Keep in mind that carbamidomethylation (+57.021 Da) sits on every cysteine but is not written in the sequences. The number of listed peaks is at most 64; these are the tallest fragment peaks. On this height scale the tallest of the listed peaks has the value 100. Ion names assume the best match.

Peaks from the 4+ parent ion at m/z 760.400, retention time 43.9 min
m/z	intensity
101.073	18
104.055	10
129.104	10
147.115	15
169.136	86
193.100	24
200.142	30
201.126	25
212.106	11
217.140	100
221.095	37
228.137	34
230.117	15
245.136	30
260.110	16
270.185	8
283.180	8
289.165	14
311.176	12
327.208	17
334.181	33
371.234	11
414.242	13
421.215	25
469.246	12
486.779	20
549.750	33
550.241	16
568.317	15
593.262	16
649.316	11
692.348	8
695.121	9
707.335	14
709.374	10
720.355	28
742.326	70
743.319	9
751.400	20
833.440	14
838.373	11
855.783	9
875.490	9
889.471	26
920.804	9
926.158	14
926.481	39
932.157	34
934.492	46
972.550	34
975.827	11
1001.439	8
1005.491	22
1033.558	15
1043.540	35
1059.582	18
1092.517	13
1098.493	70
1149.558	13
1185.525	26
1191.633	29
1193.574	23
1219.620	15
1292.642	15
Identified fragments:
* 147.115 = y1
* 875.490 = y9
* 972.550 = y10
* 486.779 = y10^2+
* 1059.582 = y11
* 1219.620 = y12
* 1043.540 = y20^2+
* 855.783 = y24^3+
* 889.471 = y25^3+
* 932.157 = y26^3+
* 975.827 = y27^3+
* 245.136 = b2
* 129.104 = y1-H2O
* 217.140 = a2
* 212.106 = internal PGG
* 371.234 = internal ELK
* 101.073 = imm Q
* 104.055 = imm M
Likeliest peptide: LMQTTQLHPGELKDQVCSPGGTTIEAVK (confidence 0.90)
Mods: only the fixed ones
Cleavages seen: 10 of 27
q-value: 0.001
Organism: Brochothrix thermosphacta
Residues whose order the peaks leave open: T5-H8, P9-V16, G20-V27

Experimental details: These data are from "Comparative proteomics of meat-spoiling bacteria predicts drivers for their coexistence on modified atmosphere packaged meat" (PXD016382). Sample details: material: bacterial cells; medium: meat simulation medium; time: exponential growth phase. The digestion used trypsin. These are HCD spectra acquired on Q Exactive HF-X.